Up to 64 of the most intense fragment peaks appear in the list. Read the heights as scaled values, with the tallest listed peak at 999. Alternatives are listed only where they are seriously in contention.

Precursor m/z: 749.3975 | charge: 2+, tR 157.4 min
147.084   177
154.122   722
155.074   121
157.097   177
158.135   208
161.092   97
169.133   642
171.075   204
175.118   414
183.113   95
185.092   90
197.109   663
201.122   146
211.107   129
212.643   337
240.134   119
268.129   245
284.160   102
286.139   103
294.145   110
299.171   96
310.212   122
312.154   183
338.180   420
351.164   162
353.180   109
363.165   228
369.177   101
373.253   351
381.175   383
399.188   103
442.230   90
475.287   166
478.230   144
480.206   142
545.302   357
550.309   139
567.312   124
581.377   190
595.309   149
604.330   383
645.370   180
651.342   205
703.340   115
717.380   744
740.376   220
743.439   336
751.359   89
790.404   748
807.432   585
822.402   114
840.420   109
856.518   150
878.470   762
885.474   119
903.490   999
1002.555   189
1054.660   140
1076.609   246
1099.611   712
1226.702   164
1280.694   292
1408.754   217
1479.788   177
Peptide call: [-17.0265]-QVTSPVLWENTIK (firm, 99%)
PTMs: cyclisation to pyroglutamate on the N-terminus
Formula: C69H108N16O21
Bonds covered: 8 of 12
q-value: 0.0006
From protein: Malonyl-CoA:ACP transacylase (MAT) domain-containing protein (CHLRE_14g621650v5, A0A2K3CY26)
Peak annotations: {"a2+": 183.113, "b2+": 211.107, "internal TSP-H2O": 268.129, "a3+": 284.160, "internal TSP": 286.139, "b3-H2O+": 294.145, "internal PVL": 310.212, "b3+": 312.154, "b4-H2O+": 381.175, "b4+": 399.188, "y4+": 475.287, "b5-H2O+": 478.230, "y9++": 550.309, "a6+": 567.312, "b6+": 595.309, "y5+": 604.330, "y6+": 790.404, "y7-H2O+": 885.474, "y7+": 903.490, "y8+": 1002.555, "y9+": 1099.611}

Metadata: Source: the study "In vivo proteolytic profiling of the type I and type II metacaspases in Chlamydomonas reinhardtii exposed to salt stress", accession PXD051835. The biological source of the sample is Chlamydomonas reinhardtii. Proteolysis: trypsin. Spectrometer: Q Exactive HF.